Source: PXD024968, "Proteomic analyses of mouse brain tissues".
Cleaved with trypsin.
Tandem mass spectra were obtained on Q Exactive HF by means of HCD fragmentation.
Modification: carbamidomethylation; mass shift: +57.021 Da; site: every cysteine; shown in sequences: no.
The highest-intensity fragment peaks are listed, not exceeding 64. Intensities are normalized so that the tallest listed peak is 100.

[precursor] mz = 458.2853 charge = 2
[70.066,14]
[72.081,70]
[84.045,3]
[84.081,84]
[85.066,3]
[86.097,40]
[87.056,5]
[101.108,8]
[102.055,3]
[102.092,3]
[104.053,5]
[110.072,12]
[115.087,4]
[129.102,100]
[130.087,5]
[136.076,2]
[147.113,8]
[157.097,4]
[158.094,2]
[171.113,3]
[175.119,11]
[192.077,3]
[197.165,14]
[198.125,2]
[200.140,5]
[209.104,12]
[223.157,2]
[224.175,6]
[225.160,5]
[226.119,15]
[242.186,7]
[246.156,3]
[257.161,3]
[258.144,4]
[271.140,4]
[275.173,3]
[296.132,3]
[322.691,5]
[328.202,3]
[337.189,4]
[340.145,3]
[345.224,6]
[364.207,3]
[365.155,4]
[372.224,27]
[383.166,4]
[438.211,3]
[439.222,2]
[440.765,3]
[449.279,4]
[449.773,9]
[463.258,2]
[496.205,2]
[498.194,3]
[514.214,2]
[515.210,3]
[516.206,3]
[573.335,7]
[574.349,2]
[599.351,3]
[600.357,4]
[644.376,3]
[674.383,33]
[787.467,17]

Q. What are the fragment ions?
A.
84.081 → imm. K-NH3
86.097 → imm. L/I
101.108 → a1
158.094 → y1-NH3
175.119 → y1
224.175 → b2-H2O
225.160 → b2-NH3
242.186 → b2
328.202 → y3-NH3
345.224 → y3
449.279 → precursor-H2O 2+
449.773 → precursor-NH3 2+
573.335 → y5
674.383 → y6
787.467 → y7

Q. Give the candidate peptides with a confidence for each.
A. KLTDIGIR (high)

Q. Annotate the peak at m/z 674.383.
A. The peak at m/z 674.383 is the ion y6, which here means the last 6 residues (TDIGIR), charge 1+.

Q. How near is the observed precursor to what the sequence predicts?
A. The theoretical m/z is 458.2847, which gives an error of +1.2 ppm.

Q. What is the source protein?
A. Long-chain specific acyl-CoA dehydrogenase, mitochondrial (Acadl, A0A0R4J083), residues 43 to 50.